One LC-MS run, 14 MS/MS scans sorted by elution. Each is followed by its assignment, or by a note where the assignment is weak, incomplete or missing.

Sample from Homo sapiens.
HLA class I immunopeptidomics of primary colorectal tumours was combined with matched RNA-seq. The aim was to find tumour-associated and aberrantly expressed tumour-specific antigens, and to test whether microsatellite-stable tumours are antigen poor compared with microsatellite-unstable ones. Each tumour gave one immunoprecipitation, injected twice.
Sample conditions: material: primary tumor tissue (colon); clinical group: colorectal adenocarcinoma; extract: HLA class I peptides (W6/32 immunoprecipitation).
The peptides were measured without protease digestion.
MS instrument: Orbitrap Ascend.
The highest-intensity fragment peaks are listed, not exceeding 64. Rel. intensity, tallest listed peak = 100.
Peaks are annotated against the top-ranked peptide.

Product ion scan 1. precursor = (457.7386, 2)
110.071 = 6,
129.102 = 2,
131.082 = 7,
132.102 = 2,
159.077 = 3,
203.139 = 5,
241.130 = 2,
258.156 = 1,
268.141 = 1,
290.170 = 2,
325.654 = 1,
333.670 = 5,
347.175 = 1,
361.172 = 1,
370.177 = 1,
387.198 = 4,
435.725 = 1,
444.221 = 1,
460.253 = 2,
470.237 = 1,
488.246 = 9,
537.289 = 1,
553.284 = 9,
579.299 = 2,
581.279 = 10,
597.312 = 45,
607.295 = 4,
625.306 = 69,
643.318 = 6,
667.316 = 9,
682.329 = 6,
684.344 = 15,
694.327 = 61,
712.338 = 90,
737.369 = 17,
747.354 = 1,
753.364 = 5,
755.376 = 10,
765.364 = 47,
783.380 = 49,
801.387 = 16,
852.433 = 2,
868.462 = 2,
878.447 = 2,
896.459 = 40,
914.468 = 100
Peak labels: 110.071 is imm H, 131.082 is SA-CO internal, 132.102 is y1+, 159.077 is SA internal, 203.139 is y2+, 241.130 is b2-NH3+, 258.156 is b2+, 290.170 is y3+, 370.177 is b3-NH3+, 387.198 is b3+, 460.253 is a4+, 470.237 is b4-H2O+, 488.246 is b4+, 597.312 is a5+, 607.295 is b5-H2O+, 625.306 is b5+, 684.344 is a6+, 694.327 is b6-H2O+, 712.338 is b6+, 755.376 is a7+, 765.364 is b7-H2O+, 783.380 is b7+, 914.468 is parent+
Sequence: TRETHSAL [0.99]

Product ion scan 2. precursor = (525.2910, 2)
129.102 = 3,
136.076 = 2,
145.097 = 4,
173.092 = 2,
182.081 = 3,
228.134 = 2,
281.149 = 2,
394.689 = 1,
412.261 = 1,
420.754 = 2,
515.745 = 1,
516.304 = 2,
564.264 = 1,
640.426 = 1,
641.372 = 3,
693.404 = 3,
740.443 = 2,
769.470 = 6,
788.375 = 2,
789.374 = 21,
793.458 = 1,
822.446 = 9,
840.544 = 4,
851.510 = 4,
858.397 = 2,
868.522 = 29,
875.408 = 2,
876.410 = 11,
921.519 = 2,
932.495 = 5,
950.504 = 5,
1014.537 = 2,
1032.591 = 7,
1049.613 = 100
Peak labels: 136.076 is imm Y, 182.081 is y1+, 228.134 is b2+, 281.149 is y2+, 641.372 is b5+, 693.404 is y6+, 822.446 is y7+, 932.495 is y8-H2O+, 950.504 is y8+
Sequence: VQEKRGAVY [0.90]
Apparently also in the isolation window: KQRKVEVY/2 at m/z 525.31, with 640.426 is b5+, 769.470 is b6+, 793.458 is y6+, 921.519 is y7+

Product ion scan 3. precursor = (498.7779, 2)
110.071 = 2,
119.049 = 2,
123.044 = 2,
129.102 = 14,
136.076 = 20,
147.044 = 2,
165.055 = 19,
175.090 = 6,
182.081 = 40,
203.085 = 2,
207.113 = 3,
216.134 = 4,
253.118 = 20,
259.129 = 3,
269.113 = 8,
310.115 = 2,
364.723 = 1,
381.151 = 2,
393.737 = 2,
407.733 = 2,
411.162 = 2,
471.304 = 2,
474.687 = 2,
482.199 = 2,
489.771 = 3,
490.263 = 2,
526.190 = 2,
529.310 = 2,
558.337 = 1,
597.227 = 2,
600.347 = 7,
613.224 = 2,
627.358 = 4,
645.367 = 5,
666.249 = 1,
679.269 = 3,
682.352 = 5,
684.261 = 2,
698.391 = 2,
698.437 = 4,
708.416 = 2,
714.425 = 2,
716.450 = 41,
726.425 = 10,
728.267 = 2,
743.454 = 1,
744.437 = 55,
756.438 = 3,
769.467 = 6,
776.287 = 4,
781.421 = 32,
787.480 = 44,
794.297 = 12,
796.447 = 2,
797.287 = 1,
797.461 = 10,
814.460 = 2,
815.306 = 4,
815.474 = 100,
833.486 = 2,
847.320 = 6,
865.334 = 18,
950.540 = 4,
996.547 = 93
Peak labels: 136.076 is imm Y, 182.081 is y1+, 216.134 is b2+, 253.118 is y2+, 471.304 is b4+, 489.771 is parent-H2O++, 490.263 is parent-NH3++, 558.337 is b5+, 627.358 is b6-H2O+, 645.367 is b6+, 682.352 is y6+, 726.425 is b7-H2O+, 744.437 is b7+, 781.421 is y7+, 787.480 is a8+, 797.461 is b8-H2O+, 815.474 is b8+, 996.547 is parent+
Sequence: SKVRSSVAY [0.99]
Apparently also in the isolation window: MADGHTDSY/2 at m/z 498.69, with 203.085 is b2+, 269.113 is y2+, 679.269 is y6+, 728.267 is b7+, 794.297 is y7+, 865.334 is y8+

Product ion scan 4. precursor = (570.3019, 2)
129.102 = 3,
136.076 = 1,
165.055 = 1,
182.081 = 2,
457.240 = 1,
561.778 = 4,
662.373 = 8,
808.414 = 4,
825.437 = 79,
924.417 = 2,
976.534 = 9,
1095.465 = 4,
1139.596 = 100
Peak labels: 136.076 is imm Y, 182.081 is y1+, 561.778 is parent-NH3++, 808.414 is y6-NH3+, 825.437 is y6+, 1139.596 is parent+
Sequence: AKDPRYARY [0.90]

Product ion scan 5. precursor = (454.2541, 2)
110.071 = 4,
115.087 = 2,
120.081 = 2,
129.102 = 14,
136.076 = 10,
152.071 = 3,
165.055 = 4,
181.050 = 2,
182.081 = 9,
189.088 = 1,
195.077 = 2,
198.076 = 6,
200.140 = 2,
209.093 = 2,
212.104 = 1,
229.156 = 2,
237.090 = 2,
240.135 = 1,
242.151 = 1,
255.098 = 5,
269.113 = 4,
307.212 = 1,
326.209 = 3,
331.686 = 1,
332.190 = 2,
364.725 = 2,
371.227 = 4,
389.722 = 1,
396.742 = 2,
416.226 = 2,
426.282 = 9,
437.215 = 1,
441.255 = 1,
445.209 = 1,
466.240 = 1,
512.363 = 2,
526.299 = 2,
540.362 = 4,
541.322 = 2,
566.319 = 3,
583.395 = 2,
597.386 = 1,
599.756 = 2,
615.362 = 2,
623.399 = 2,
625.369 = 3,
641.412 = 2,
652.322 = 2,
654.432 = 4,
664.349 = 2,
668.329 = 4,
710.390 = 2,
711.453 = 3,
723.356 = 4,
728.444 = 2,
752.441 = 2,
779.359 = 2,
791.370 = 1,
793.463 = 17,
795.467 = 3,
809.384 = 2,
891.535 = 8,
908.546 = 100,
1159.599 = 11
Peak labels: 110.071 is imm H, 195.077 is b2-NH3+, 212.104 is b2+, 371.227 is y3-H2O+, 526.299 is y4+, 625.369 is y5+, 793.463 is y7+
Sequence: NPAVHEKL [0.75]

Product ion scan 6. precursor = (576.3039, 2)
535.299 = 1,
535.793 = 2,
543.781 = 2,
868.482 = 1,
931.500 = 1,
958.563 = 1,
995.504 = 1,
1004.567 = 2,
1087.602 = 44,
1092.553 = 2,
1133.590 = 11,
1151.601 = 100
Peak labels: 868.482 is b7-NH3+, 931.500 is y8-CH4SO+, 995.504 is y8+, 1151.601 is parent+
Sequence: RPFQRTVTM(+15.99) [0.60]

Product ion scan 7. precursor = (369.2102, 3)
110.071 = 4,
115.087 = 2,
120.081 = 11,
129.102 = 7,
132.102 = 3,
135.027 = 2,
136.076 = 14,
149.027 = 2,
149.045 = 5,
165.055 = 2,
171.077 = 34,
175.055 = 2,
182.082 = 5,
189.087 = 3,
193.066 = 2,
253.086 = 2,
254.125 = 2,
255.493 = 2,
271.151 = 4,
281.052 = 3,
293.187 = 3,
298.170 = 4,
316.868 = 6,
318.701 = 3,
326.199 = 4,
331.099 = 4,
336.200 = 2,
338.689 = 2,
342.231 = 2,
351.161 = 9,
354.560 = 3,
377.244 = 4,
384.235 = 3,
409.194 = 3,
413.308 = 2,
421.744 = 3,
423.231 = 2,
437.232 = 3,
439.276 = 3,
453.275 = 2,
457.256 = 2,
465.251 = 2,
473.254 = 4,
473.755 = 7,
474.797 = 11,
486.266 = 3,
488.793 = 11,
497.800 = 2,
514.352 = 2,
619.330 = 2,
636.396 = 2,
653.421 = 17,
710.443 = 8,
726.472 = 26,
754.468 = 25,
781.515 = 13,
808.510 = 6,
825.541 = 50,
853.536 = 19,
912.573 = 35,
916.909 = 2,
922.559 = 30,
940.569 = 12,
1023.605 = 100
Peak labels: 189.087 is y2-CH4SO+, 253.086 is y2+, 254.125 is b2-NH3+, 271.151 is b2+, 318.701 is b5-NH3++, 384.235 is b3+, 636.396 is b5-NH3+, 653.421 is b5+, 726.472 is a6+, 754.468 is b6+, 825.541 is a7+, 853.536 is b7+, 912.573 is a8+, 922.559 is b8-H2O+, 940.569 is b8+
Sequence: NRLLRTVSM(+15.99) [0.99]

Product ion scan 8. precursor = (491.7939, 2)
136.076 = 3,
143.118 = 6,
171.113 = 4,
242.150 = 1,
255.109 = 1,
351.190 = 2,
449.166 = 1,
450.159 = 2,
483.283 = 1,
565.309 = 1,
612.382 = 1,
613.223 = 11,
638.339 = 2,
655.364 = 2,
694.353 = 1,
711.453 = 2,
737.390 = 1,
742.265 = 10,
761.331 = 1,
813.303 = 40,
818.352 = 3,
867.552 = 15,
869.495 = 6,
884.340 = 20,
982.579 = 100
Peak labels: 255.109 is b2-NH3+, 483.283 is parent-NH3++, 612.382 is y6+, 638.339 is b6-NH3+, 655.364 is b6+, 711.453 is y7+, 867.552 is y8+, 982.579 is parent+
Sequence: DRVAGRPVL [0.90]

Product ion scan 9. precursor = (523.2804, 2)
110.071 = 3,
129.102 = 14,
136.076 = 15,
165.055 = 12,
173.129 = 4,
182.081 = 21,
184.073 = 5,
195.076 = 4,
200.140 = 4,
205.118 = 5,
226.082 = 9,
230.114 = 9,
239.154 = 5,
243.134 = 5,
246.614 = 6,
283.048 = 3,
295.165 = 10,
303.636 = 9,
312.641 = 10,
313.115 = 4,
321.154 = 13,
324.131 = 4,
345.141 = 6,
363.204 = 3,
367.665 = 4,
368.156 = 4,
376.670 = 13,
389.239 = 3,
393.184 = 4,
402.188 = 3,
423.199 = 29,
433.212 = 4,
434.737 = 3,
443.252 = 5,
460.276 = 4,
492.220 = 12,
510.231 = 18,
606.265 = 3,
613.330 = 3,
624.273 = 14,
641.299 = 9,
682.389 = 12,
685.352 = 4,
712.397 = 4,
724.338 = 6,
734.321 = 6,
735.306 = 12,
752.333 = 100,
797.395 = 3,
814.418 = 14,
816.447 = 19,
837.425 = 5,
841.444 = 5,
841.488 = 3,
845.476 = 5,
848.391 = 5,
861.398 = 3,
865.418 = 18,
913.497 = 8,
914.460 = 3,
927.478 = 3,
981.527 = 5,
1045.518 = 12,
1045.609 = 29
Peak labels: 230.114 is b2+, 243.134 is y2-H2O+, 345.141 is b3+, 389.239 is y3+, 443.252 is y4-NH3+, 460.276 is y4+, 816.447 is y7+, 914.460 is b8+, 927.478 is y8-NH3+
Sequence: TQDLQAKEL [0.90]
Apparently also in the isolation window: HADVSNQLY/2 at m/z 523.75, with 182.081 is y1+, 295.165 is y2+, 324.131 is b3+, 423.199 is b4+, 510.231 is b5+, 624.273 is b6+, 752.333 is b7+, 865.418 is b8+

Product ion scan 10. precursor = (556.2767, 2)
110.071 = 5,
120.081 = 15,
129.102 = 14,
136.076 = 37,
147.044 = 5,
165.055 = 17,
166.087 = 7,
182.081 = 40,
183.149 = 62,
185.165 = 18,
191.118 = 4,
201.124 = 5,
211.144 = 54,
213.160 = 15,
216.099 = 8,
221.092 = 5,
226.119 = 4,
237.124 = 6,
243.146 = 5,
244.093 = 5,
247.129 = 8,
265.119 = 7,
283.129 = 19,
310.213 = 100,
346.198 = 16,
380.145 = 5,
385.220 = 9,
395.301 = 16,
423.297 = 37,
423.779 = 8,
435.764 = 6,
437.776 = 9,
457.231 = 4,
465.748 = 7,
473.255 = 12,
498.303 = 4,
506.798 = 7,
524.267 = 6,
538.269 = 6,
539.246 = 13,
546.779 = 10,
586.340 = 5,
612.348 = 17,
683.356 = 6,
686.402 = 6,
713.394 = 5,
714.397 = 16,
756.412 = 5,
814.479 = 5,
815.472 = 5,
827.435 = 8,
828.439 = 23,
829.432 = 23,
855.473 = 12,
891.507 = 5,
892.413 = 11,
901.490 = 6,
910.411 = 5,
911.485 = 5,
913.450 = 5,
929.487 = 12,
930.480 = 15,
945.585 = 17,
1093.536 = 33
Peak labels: 136.076 is imm Y, 182.081 is y1+, 226.119 is b2-NH3+, 243.146 is b2+, 265.119 is y2-H2O+, 283.129 is y2+, 457.231 is b8-NH3++, 473.255 is b4+, 586.340 is b5+, 683.356 is b6-NH3+, 829.432 is b7+, 913.450 is b8-NH3+, 930.480 is b8+
Sequence: NKMVLNETY [0.98]
Apparently also in the isolation window: RLDINTNTY/2 at m/z 555.28, with 385.220 is b3+, 498.303 is b4+, 612.348 is b5+, 713.394 is b6+, 827.435 is b7+

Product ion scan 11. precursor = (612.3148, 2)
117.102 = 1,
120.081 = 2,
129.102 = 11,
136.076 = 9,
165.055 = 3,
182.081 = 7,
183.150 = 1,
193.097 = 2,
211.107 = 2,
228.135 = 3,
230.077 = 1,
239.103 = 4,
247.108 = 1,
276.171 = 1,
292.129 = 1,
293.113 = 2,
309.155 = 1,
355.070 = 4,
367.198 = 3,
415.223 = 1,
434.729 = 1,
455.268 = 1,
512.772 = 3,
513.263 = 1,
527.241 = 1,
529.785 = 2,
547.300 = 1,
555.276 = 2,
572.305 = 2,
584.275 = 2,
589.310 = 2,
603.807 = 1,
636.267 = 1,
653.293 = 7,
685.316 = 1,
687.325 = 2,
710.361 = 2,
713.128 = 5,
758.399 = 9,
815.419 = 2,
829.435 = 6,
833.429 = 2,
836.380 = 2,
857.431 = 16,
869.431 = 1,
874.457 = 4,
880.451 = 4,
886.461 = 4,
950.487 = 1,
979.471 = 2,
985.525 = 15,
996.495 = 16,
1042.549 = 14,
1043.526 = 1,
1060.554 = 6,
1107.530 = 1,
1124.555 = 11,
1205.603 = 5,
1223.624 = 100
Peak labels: 120.081 is imm F, 136.076 is imm Y, 182.081 is y1+, 211.107 is b2-NH3+, 228.135 is b2+, 239.103 is y2+, 367.198 is y3+, 512.772 is b8-H2O++, 513.263 is b8-NH3++, 547.300 is b4+, 603.807 is parent-NH3++, 710.361 is b5+, 829.435 is a6+, 833.429 is y6+, 857.431 is b6+, 979.471 is y7-NH3+, 985.525 is b7+, 996.495 is y7+, 1042.549 is b8+, 1107.530 is y8-NH3+, 1124.555 is y8+, 1223.624 is parent+
Sequence: VQYRYFKGY [0.99]

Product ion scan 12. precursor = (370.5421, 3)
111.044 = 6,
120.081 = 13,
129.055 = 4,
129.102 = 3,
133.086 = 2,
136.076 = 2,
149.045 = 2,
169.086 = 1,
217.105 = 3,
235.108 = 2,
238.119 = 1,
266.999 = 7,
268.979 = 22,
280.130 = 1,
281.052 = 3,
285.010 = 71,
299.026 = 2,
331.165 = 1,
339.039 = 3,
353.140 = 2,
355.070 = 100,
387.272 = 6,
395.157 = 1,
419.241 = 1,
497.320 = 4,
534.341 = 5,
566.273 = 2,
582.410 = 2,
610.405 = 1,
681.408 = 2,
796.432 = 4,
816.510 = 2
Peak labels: 120.081 is imm F, 280.130 is b5-NH3++, 387.272 is y3+, 534.341 is y4+, 681.408 is y5+, 796.432 is y6+
Sequence: NAKDFFRVL [0.90]

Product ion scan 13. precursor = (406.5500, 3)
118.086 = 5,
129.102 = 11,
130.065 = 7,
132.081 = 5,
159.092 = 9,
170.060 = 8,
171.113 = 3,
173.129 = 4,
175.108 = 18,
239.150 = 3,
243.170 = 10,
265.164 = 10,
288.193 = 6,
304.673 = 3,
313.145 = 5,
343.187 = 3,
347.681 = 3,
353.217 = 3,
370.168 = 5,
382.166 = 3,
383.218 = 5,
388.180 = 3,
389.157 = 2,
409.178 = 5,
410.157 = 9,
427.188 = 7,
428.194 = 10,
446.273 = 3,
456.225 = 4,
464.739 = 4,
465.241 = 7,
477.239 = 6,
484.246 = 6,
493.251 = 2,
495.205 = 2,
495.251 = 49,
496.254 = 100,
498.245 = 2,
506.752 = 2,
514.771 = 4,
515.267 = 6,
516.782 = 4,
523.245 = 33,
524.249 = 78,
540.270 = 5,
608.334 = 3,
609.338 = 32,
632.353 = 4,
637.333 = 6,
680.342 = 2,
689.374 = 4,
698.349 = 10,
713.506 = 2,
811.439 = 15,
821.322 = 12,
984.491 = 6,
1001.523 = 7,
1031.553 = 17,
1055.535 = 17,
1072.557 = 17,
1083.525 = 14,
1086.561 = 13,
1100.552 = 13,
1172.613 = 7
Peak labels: 118.086 is y1+, 159.092 is imm W, 171.113 is y2-H2O+, 343.187 is b2+, 446.273 is y4+, 456.225 is b6-NH3++, 464.739 is b6++, 506.752 is b7-NH3++, 515.267 is b7++, 632.353 is y5+, 689.374 is y6+, 1031.553 is y8+, 1072.557 is a8+, 1083.525 is b8-NH3+, 1100.552 is b8+
Sequence: WRWGWRTAV [0.90]

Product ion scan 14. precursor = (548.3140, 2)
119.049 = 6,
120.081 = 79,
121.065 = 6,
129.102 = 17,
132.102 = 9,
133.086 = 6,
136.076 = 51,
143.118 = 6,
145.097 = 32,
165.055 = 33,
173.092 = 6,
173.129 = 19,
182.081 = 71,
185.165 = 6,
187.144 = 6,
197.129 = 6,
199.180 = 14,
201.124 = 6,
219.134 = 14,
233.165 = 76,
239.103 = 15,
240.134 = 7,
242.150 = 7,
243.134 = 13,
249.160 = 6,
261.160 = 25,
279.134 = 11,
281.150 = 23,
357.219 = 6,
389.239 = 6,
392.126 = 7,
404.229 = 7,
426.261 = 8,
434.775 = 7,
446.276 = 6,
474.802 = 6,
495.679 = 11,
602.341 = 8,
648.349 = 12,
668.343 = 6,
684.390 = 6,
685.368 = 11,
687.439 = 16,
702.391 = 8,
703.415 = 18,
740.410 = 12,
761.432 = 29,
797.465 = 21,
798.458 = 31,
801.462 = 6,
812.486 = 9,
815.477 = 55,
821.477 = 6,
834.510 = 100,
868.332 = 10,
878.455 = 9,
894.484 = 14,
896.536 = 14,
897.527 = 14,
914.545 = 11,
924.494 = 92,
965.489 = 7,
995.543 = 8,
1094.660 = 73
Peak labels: 120.081 is imm F, 136.076 is imm Y, 182.081 is y1+, 240.134 is b2-NH3+, 281.150 is y2+, 404.229 is b3+, 685.368 is b6-NH3+, 702.391 is b6+, 797.465 is b7-H2O+, 798.458 is b7-NH3+, 815.477 is b7+, 896.536 is b8-H2O+, 897.527 is b8-NH3+, 914.545 is b8+
Sequence: QKFLQGLVY [0.99]